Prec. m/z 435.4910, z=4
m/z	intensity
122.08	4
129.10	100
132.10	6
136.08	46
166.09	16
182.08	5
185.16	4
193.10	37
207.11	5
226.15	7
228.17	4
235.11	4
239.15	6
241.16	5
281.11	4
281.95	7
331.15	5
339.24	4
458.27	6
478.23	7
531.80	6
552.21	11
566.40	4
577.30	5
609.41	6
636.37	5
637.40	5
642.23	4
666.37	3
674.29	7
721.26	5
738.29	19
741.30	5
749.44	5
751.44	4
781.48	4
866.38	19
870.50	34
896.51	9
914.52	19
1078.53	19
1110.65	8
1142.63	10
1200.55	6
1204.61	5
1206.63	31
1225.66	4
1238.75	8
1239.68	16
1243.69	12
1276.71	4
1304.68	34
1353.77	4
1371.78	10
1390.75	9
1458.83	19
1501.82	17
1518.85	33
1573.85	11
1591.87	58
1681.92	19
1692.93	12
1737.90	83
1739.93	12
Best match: GYKNSKFHRVIKDF (99%)
Mods: none | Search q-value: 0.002 | Protein match: Peptidyl-prolyl cis-trans isomerase B (PPIB, P23284) | Organism: Homo sapiens | Stretches of unproven order: S5-F7, H8-K12
Peak assignments: 166.09 [y1] | 281.11 [y2] | 914.52 [y7] | 1276.71 [y10] | 1390.75 [y11] | 1518.85 [y12] | 1681.92 [y13] | 1458.83 [b12] | 1573.85 [b13] | 896.51 [y7-H2O] | 1501.82 [y12-NH3] | 193.10 [a2] | 136.08 [imm Y]

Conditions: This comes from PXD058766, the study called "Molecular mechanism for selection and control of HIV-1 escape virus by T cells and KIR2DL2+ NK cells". The study's record names Homo sapiens and Human immunodeficiency virus 1. Sample conditions: strain: CD4.221-C*12:02; material: B lymphoblastoid cells; treatment: HIV-1 NL4-3 infection; genotype: virus wild type; time: 3 days post infection; extract: HLA class I peptides (W6/32 immunoprecipitation); fraction: odd fraction pool. The spectra come from peptides that were not subjected to protease digestion. The peptides were measured on Q Exactive HF.